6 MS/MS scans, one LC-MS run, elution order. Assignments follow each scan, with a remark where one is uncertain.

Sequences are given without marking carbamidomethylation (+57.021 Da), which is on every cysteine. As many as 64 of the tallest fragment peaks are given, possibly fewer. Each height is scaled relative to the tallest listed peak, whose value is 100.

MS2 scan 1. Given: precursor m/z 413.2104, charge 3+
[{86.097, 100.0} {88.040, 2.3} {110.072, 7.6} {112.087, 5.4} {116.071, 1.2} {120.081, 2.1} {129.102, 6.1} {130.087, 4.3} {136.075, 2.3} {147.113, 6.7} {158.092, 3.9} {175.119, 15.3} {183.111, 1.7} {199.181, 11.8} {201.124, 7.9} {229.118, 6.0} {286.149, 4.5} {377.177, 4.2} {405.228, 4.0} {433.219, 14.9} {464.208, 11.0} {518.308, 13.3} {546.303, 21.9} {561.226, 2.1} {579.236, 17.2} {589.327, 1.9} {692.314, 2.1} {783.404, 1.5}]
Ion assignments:
175.119 y1
377.177 y3
464.208 y4
579.236 y5
692.314 y6
286.149 b2
433.219 b3
546.303 b4
158.092 y1-NH3
561.226 y5-H2O
405.228 a3
518.308 a4
201.124 ID-CO internal
229.118 ID internal
86.097 imm(L/I)
88.040 imm(D)
112.087 imm(R-NH3)
120.081 imm(F)
Likeliest peptide: REFIIDSSDR (confidence 0.99)

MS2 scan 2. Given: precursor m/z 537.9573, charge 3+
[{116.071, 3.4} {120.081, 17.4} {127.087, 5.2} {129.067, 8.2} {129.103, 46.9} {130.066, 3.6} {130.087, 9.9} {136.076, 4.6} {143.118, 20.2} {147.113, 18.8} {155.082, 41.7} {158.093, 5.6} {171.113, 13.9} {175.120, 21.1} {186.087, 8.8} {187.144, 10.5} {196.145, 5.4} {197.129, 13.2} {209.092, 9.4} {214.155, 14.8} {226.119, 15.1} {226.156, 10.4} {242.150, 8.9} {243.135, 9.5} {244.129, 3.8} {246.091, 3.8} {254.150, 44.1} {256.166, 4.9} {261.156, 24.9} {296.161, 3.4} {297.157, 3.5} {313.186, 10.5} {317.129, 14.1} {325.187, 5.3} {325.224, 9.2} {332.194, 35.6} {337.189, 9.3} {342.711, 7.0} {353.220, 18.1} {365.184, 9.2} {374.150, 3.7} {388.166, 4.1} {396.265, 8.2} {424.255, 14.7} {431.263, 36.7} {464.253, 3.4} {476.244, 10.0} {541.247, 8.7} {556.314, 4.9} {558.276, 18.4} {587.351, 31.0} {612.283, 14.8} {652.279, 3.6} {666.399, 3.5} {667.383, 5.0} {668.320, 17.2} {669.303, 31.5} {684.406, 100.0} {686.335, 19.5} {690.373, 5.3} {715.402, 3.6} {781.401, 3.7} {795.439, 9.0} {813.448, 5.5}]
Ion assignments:
147.113 y1
261.156 y2
332.194 y3
431.263 y4
587.351 y6
684.406 y7
342.711 y7²⁺
813.448 y8
242.150 b2
313.186 b3
558.276 b5
686.335 b7
129.103 y1-H2O
130.087 y1-NH3
244.129 y2-NH3
667.383 y7-NH3
795.439 y8-H2O
296.161 b3-NH3
541.247 b5-NH3
612.283 b6-NH3
668.320 b7-H2O
669.303 b7-NH3
781.401 b8-H2O
214.155 a2
127.087 PG-CO internal
129.067 AG internal
143.118 GL-CO internal
155.082 PG internal
158.093 NA-CO internal
171.113 GL internal
186.087 NA internal
243.135 LE internal
246.091 MN internal
254.150 PGV internal
256.166 GVV internal
317.129 AMN internal
353.220 PGVV internal
374.150 MNAG internal
388.166 AMNA internal
424.255 PGVVA internal
Likeliest peptide: QIAMNAGLEPGVVANK (confidence 0.99)

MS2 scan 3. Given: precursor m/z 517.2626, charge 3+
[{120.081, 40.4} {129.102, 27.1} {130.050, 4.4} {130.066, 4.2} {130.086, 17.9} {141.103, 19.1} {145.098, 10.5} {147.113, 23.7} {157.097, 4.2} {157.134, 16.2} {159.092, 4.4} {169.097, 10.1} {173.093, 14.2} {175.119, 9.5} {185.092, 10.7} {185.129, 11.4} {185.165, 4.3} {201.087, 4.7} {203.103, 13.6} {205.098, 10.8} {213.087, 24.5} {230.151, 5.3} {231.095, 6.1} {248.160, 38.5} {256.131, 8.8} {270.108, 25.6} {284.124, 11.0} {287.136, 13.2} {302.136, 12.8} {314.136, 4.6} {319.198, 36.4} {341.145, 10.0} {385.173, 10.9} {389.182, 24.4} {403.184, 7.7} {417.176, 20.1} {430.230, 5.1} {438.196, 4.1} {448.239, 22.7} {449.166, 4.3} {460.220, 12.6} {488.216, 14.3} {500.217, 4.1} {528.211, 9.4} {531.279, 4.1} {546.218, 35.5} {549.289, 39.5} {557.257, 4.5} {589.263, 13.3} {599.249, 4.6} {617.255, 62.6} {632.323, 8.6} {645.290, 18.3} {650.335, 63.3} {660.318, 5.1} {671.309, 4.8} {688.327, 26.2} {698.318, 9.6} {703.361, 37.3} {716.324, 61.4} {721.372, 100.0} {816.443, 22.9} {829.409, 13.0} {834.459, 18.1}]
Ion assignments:
147.113 y1
248.160 y2
319.198 y3
448.239 y4
549.289 y5
650.335 y6
721.372 y7
834.459 y8
169.097 b2
284.124 b3
341.145 b4
488.216 b5
617.255 b6
716.324 b7
829.409 b8
129.102 y1-H2O
130.086 y1-NH3
230.151 y2-H2O
430.230 y4-H2O
531.279 y5-H2O
632.323 y6-H2O
703.361 y7-H2O
816.443 y8-H2O
599.249 b6-H2O
698.318 b7-H2O
141.103 a2
256.131 a3
460.220 a5
589.263 a6
688.327 a7
145.098 AT-CO internal
157.134 LA-CO internal
173.093 AT internal
185.092 PD-CO internal
185.129 LA internal
201.087 EA internal
203.103 TT internal
205.098 GF internal
213.087 PD internal
231.095 TE internal
270.108 PDG internal
302.136 TEA internal
403.184 ATTE internal
417.176 PDGF internal
449.166 DGFE internal
546.218 PDGFE internal
645.290 PDGFEV internal
120.081 imm(F)
Likeliest peptide: APDGFEVLATTEATK (confidence 0.99)

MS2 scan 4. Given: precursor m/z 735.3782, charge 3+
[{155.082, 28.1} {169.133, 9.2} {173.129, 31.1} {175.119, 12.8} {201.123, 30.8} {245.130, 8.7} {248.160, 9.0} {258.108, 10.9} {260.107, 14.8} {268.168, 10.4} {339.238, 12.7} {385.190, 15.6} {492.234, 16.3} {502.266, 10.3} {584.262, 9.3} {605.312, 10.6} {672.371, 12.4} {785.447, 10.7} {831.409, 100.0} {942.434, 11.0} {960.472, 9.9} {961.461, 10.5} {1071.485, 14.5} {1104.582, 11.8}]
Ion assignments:
248.160 y2
492.234 y4
605.312 y5
831.409 y7
201.123 b2
502.266 b5
942.434 y8-H2O
1071.485 y9-NH3
173.129 a2
155.082 PG internal
245.130 LM internal
258.108 QE internal
260.107 MQ internal
Likeliest peptide: LSPGFTVGILMQEPELDETK (confidence 0.90)

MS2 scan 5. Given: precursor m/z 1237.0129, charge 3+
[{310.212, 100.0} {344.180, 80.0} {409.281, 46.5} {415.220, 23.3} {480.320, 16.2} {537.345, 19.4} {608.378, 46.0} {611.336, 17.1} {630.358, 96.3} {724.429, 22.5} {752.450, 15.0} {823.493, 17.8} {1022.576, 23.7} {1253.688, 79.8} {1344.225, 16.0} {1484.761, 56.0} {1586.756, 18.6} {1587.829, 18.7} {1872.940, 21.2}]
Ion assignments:
630.358 y6
1253.688 y12
1344.225 y26²⁺
344.180 b3
415.220 b4
611.336 b6
724.429 b7
823.493 b8
1022.576 b11
310.212 PVL internal
409.281 PVLV internal
Likeliest peptide: TELAPVLVGAAPLSPADVVAVVRDDAPVQLDAEALAR (confidence 0.60)

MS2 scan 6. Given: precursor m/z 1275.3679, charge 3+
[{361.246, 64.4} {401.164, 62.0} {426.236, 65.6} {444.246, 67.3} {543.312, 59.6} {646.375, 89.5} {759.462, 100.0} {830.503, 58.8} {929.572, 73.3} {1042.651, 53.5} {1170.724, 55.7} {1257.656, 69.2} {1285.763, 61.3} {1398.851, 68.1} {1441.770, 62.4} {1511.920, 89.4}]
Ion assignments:
361.246 y3
646.375 y6
759.462 y7
830.503 y8
929.572 y9
1042.651 y10
1170.724 y11
1285.763 y12
1398.851 y13
1511.920 y14
444.246 b5
543.312 b6
1257.656 b13
1441.770 b15
426.236 b5-H2O
401.164 GEDV internal
Likeliest peptide: TLASAVVDSKGEVLAEAGEDVGDVLIDKLVALGVETIK (confidence 0.90)

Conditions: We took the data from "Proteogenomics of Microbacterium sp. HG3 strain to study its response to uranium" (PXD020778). Species of origin: Microbacterium sp. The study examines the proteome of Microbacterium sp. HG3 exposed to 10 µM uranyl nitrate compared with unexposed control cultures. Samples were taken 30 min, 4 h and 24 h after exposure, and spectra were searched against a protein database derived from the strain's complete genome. Experimental condition: strain: HG3. Protease: trypsin. Mass spectrometer: Q Exactive HF.